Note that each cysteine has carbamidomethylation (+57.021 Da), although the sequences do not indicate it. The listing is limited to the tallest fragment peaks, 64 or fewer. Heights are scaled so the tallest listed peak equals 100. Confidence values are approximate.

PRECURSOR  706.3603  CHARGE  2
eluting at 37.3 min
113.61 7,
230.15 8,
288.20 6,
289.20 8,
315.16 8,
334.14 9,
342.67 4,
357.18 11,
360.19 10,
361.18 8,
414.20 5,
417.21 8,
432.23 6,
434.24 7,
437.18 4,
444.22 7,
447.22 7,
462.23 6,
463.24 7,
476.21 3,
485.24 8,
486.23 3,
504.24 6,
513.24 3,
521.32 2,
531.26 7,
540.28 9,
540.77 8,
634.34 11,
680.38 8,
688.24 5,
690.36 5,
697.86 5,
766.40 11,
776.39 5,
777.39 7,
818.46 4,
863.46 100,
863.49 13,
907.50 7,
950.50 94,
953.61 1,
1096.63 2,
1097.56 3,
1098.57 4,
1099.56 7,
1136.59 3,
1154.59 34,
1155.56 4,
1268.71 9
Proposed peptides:
1. SGLGFSPSIYDLR (99%)
PTMs: none
Backbone bonds with an ion: 7 of 12
Neutral mass: 1410.706 Da
Residues whose order the peaks leave open: S1-G2, S8-D11, L12-R13
Labelled peaks:
230.15	a(3)+
288.20	y(2)+
315.16	b(4)+
432.23	y(7)++
434.24	a(5)+
444.22	b(5)-H2O+
462.23	b(5)+
531.26	b(6)-H2O+
540.28	y(9)-H2O++
540.77	y(9)-NH3++
634.34	y(11)++
697.86	prec-NH3++
766.40	y(6)+
863.46	y(7)+
950.50	y(8)+
1097.56	y(9)+
1098.57	y(9)+ 13C
1136.59	y(10)-H2O+
1154.59	y(10)+

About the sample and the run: Species: Nicotiana benthamiana. The sample: material: leaf; treatment: TurboID-EYFP-p14 (bait); extract: streptavidin enrichment of biotinylated proteins; dose: 200 µM biotin; time: 40 h post-infiltration plus 6 h biotin; method: timsTOF Pro 2, DDA. Protein cleavage by trypsin.